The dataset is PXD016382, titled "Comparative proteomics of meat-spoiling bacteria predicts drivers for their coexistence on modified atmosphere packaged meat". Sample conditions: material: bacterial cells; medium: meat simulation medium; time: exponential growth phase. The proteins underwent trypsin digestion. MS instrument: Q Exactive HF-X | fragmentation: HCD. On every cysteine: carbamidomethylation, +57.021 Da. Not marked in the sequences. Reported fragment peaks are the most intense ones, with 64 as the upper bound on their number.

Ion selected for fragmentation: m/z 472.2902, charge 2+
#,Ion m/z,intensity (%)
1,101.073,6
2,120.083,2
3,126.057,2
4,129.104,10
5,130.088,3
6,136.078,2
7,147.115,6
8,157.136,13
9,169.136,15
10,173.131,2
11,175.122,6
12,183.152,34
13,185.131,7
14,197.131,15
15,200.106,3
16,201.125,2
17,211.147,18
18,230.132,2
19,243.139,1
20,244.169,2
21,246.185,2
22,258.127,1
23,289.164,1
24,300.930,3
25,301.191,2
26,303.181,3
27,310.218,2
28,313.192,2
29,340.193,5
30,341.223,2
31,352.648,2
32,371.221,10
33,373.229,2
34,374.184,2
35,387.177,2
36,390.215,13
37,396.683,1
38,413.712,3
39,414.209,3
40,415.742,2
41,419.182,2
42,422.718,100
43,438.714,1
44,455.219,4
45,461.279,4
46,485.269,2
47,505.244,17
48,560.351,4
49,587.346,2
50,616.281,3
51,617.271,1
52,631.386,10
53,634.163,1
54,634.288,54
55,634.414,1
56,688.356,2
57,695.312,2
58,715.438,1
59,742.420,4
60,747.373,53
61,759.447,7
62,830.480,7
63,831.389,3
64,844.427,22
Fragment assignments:
147.12	y1 +K
246.19	y2 +V
461.28	y4 +NT
560.35	y5 +V
631.39	y6 +A
759.45	y7 +Q
830.48	y8 +A
415.74	y8++
185.13	b2 +LA
313.19	b3 +Q
129.10	y1-H2O
130.09	y1-NH3
742.42	y7-NH3
371.22	y7-H2O++
157.14	a2
101.07	immonium Q
Candidates, best first:
  LAQAVNTVK, 99%
Modifications: none; Formula: C41H74N12O13; Precursor mass error: +17.0 ppm; Bonds covered: 7 of 8; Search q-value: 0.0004; Protein: Shikimate dehydrogenase (NADP(+)) (aroE, A0A1D2LAQ0); Residues: 82-90; Neutral mass: 942.566 Da; Residues the ladder does not order: N6-T7
Probable second peptide in the scan: VPLEDTNR, 2+, precursor 472.25. Ions: y1 175.12, b2 197.13, y2 289.16, b3 310.22, y3 390.22, y4 505.24, y5 634.29, y6 747.37, y7 844.43